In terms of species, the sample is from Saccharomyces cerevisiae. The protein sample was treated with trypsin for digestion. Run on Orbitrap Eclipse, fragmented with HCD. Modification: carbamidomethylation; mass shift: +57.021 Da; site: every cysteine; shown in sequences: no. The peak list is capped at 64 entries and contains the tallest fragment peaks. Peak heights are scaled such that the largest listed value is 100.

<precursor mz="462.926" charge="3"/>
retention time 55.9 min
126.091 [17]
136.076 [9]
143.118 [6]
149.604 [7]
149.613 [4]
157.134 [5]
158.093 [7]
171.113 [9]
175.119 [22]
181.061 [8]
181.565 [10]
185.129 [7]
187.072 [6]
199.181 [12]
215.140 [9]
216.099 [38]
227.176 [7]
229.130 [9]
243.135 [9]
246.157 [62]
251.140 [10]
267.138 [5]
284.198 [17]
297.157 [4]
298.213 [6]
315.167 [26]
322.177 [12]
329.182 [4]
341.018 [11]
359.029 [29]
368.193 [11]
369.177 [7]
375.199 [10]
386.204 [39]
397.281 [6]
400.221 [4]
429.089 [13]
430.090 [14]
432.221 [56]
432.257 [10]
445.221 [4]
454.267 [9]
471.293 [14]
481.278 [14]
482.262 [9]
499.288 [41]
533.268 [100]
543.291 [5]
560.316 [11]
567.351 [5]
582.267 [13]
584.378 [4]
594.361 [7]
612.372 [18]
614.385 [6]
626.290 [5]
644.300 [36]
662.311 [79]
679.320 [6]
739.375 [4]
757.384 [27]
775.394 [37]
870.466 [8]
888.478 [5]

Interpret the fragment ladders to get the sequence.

Precursor at m/z 462.926 and 3+, hence neutral mass 1385.756 Da.

Reading from the C-terminal end, the y series starts at water plus a proton (19.018):
y1 175.119: +156.101 = R
y2 246.157: +71.038 = A
y3 375.199: +129.042 = E
y4 432.221: +57.022 = G
y5 533.268: +101.047 = T
y6 662.311: +129.043 = E
y7 775.394: +113.083 = L/I
y8 888.478: +113.084 = L/I
Whole peptide (MH+) minus the last y ion: 498.29 = a stretch that the mass alone does not identify

b ladder, read from the N-terminal end, beginning with a proton (1.007):
b2 216.099: +215.092 = a gap that may be N + T, or Q + S (this step gives no order)
b3 315.167: +99.068 = V
b4 386.204: +71.037 = A
b5 499.288: +113.084 = L/I
b6 612.372: +113.084 = L/I

Reading, N- to C-terminus: <215.092>VALLLETGEAR (unresolved stretches are given as masses). Mass does not tell L from I, so L stands for either.

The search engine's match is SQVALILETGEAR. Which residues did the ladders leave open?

- SQ: calculated 215.091, observed 215.092
Whole peptide: calculated 1385.751 Da, measured 1385.756.

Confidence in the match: very strong
Annotated peaks:
* 533.268 = y_5+
* 662.311 = y_6+
* 246.157 = y_2+
* 432.221 = y_4+
* 499.288 = b_5+
* 386.204 = b_4+
* 216.099 = b_2+
* 775.394 = y_7+
* 644.300 = y_6-H2O+
* 757.384 = y_7-H2O+
* 315.167 = b_3+
* 175.119 = y_1+
* 612.372 = b_6+
* 284.198 = int. VAL
* 481.278 = b_5-H2O+
* 471.293 = a_5+
* 199.181 = int. LI-CO
* 368.193 = b_4-H2O+
* 375.199 = y_3+
* 243.135 = int. LE
* 229.130 = y_2-NH3+
* 482.262 = b_5-NH3+
* 171.113 = int. VA
* 215.140 = int. LE-CO
* 870.466 = y_8-H2O+
* 594.361 = b_6-H2O+
* 227.176 = int. LI
* 158.093 = y_1-NH3+
* 185.129 = int. AL
* 369.177 = b_4-NH3+
* 143.118 = int. VA-CO
* 397.281 = int. VALI
* 187.072 = int. GE
* 298.213 = int. ALI
* 267.138 = y_5++
* 888.478 = y_8+
* 157.134 = int. AL-CO
* 297.157 = b_3-H2O+
* 584.378 = a_6+